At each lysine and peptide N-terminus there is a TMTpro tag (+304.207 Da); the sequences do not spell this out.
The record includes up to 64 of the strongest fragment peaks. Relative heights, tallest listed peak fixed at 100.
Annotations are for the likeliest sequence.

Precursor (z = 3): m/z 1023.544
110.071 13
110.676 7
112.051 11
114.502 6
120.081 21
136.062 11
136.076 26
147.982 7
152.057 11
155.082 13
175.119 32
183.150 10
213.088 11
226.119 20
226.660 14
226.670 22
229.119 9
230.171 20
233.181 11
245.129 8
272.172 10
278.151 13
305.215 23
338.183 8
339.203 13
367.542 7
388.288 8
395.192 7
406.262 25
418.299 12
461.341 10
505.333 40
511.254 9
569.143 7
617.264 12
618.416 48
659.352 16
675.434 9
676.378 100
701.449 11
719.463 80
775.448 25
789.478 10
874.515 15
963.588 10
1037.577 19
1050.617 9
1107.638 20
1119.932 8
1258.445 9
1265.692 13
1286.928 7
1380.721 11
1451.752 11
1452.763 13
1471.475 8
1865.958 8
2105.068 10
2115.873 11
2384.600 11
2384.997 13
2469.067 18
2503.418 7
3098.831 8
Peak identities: 175.119 -> y1 +R, 338.183 -> y2 +Y, 676.378 -> y5 +PQI, 775.448 -> y6 +V, 874.515 -> y7 +V, 1037.577 -> y8 +Y, 1265.692 -> y10 +LD, 1380.721 -> y11 +D, 1451.752 -> y12 +A, 406.262 -> b1 +T, 505.333 -> b2 +V, 618.416 -> b3 +L, 719.463 -> b4 +T, 963.588 -> b6 +PF, 1050.617 -> b7 +S, 1107.638 -> b8 +G, 659.352 -> y5-NH3, 701.449 -> b4-H2O, 155.082 -> GP internal, 226.119 -> PQ internal, 229.119 -> DL internal, 245.129 -> PF internal, 339.203 -> PQI internal, 511.254 -> PPTSQ internal, 120.081 -> Imm-F, 136.076 -> Imm-Y, 305.215 -> whole tag, 1452.763 -> y12 13C
Candidates, best first:
  TVLTPFSGPPTSQADLDYVVPQIYR (0.99)
PTMs: only the fixed ones | Calculated mass: 3067.6191 Da | Intensity explained: 63% | Bonds covered: 16 of 24 | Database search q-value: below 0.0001 | Species: Homo sapiens

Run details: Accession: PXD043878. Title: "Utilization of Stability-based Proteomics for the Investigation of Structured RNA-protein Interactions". Species of origin: Homo sapiens. Protease: trypsin. The spectra come from Orbitrap Exploris 480, and fragmentation was by HCD.